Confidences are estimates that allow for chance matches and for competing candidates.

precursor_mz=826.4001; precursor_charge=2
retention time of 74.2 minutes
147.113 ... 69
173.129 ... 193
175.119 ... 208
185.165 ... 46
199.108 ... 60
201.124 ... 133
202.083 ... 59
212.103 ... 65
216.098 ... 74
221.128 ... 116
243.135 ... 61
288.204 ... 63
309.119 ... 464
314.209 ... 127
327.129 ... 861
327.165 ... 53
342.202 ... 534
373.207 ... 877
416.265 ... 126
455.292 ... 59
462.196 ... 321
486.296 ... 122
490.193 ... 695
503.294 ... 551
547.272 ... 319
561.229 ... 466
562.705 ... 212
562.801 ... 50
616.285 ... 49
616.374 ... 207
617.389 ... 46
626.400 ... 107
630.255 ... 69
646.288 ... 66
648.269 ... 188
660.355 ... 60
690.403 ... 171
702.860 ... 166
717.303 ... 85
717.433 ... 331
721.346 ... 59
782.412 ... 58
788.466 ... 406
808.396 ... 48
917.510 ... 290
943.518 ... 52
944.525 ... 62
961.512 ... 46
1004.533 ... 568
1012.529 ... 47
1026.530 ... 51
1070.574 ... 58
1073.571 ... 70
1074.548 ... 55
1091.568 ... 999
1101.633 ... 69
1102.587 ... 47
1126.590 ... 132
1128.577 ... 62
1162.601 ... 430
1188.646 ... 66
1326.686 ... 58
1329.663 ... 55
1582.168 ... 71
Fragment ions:
- IS-CO internal, 173.129
- y1+, 175.119
- IS internal, 201.124
- SQ internal, 216.098
- y2+, 288.204
- b3-H2O+, 309.119
- b3+, 327.129
- ATIS internal, 373.207
- y3+, 416.265
- a4+, 462.196
- b4+, 490.193
- y4+, 503.294
- b5+, 561.229
- y5+, 616.374
- b6-H2O+, 630.255
- b6+, 648.269
- y6+, 717.433
- y7+, 788.466
- y8+, 917.510
- y9+, 1004.533
- y10-H2O+, 1073.571
- y10-NH3+, 1074.548
- y10+, 1091.568
- y11+, 1162.601
Candidates:
  [-17.0265]-QSQYASSEATISQLR 0.99
Modified residues: cyclisation to pyroglutamate on the N-terminus
Theoretical neutral mass: 1650.7849 Da
Intensity explained: 70%
Protein match: Early endosome antigen 1 (EEA1, Q15075)
Residues: 259-273
Protein's organism: Homo sapiens
Stretches of unproven order: Q1-Q3

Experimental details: The sample derives from Homo sapiens. Sample conditions: strain: NB4; material: cells; medium: RPMI-1640; method: label-free nanoLC-MS/MS, Q Exactive, Top10 HCD. Acquired with HCD fragmentation.